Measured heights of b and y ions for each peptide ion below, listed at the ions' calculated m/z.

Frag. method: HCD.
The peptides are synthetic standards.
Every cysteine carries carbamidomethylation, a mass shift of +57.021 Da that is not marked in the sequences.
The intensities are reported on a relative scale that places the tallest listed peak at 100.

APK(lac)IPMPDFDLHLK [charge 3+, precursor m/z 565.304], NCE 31
147.113=37% "y1"
169.097=5% "b2"
260.197=34% "y2"
290.179=6% "b5^2+"
313.187=15% "y5^2+"
369.213=43% "b3"
386.721=1% "y6^2+"
397.256=9% "y3"
482.297=100% "b4"
492.761=23% "y8^2+"
510.340=17% "y4"
558.281=1% "y9^2+"
579.350=22% "b5"
606.808=1% "y10^2+"
625.367=9% "y5"
710.391=16% "b6"
763.408=1% "y12^2+"
772.435=22% "y6"
774.400=1% "b13^2+"
887.462=26% "y7"
984.515=41% "y8"

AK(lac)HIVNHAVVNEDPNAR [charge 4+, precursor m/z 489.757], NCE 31
137.078=1% "b3^3+"
175.119=11% "y1"
229.130=33% "y4^2+"
246.156=5% "y2"
286.643=2% "y5^2+"
291.496=1% "b7^3+"
315.175=2% "b8^3+"
348.198=3% "b9^3+"
351.164=1% "y6^2+"
360.199=16% "y3"
381.221=1% "b10^3+"
409.219=17% "b3"
436.741=12% "b7^2+"
457.252=100% "y4"
462.249=2% "b12^3+"
472.259=47% "b8^2+"
507.254=1% "y9^2+"
521.793=30% "b9^2+"
522.303=21% "b4"
571.327=15% "b10^2+"
572.279=6% "y5"
621.372=2% "b5"
628.349=15% "b11^2+"
692.870=7% "b12^2+"
701.321=6% "y6"
735.415=1% "b6"
750.384=3% "b13^2+"
774.400=1% "y14^2+"
815.364=1% "y7"
872.474=2% "b7"
914.433=1% "y8"
943.511=2% "b8"
1042.579=3% "b9"
1141.648=1% "b10"

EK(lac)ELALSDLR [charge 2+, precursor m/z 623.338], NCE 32
175.119=45% "y1"
288.203=100% "y2"
330.166=53% "b2"
403.230=16% "y3"
459.209=19% "b3"
490.262=38% "y4"
572.293=6% "b4"
603.346=58% "y5"
643.330=4% "b5"
674.383=80% "y6"
787.467=54% "y7"
916.510=75% "y8"
1116.626=5% "y9"

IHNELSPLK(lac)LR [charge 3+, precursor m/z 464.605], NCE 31
144.605=1% "y2^2+"
175.119=41% "y1"
244.663=6% "y3^2+"
247.622=3% "b4^2+"
251.150=28% "b2"
288.203=29% "y2"
301.205=3% "y4^2+"
304.164=5% "b5^2+"
347.680=17% "b6^2+"
349.732=82% "y5^2+"
365.193=8% "b3"
393.248=6% "y6^2+"
396.206=6% "b7^2+"
488.319=56% "y3"
494.236=49% "b4"
514.311=1% "y8^2+"
571.332=1% "y9^2+"
601.403=43% "y4"
607.320=23% "b5"
694.352=27% "b6"
698.456=100% "y5"
785.488=12% "y6"
791.405=1% "b7"
904.489=1% "b8"

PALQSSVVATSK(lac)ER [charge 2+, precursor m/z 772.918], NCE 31
169.097=89% "b2"
175.119=100% "y1"
282.181=38% "b3"
304.162=6% "y2"
410.240=26% "b4"
497.272=11% "b5"
504.278=2% "y3"
568.301=2% "y10^2+"
584.304=9% "b6"
591.310=16% "y4"
632.331=1% "y11^2+"
683.372=9% "b7"
692.357=20% "y5"
763.394=58% "y6"
782.441=2% "b8"
862.463=53% "y7"
954.525=1% "b10"
961.531=24% "y8"
1048.563=29% "y9"
1135.595=57% "y10"
1263.654=24% "y11"
1376.738=7% "y12"
1447.775=7% "y13"

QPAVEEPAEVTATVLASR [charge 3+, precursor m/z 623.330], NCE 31
175.119=100% "y1"
226.119=10% "b2"
262.151=13% "y2"
297.156=5% "b3"
323.698=3% "y6^2+"
333.188=35% "y3"
396.224=1% "b4"
446.272=100% "y4"
525.267=43% "b5"
545.341=56% "y5"
607.841=10% "y12^2+"
646.388=96% "y6"
654.309=50% "b6"
717.425=81% "y7"
818.473=75% "y8"
822.399=17% "b8"
870.462=9% "y17^2+"
917.541=23% "y9"
951.442=44% "b9"
1046.584=6% "y10"
1050.510=12% "b10"
1323.643=2% "b13"

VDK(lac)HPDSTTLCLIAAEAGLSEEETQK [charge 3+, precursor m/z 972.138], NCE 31
147.113=27% "y1"
215.103=1% "b2"
253.134=7% "y4^2+"
275.171=19% "y2"
376.219=30% "y3"
415.219=14% "b3"
505.262=21% "y4"
510.746=2% "y9^2+"
546.264=8% "y10^2+"
552.278=13% "b4"
583.788=15% "b10^2+"
634.304=38% "y5"
646.304=4% "y12^2+"
663.803=14% "b11^2+"
738.365=2% "y14^2+"
763.347=53% "y6"
764.357=10% "b6"
850.379=76% "y7"
851.389=35% "b7"
931.464=7% "y17^2+"
947.964=5% "b17^2+"
952.437=5% "b8"
963.463=47% "y8"
981.988=7% "y18^2+"
1020.484=100% "y9"
1053.485=23% "b9"
1091.521=56% "y10"
1166.569=45% "b10"
1220.564=41% "y11"
1250.597=1% "y23^2+"
1291.601=37% "y12"
1362.638=38% "y13"
1408.169=1% "y25^2+"
1475.722=10% "y14"
1588.807=2% "y15"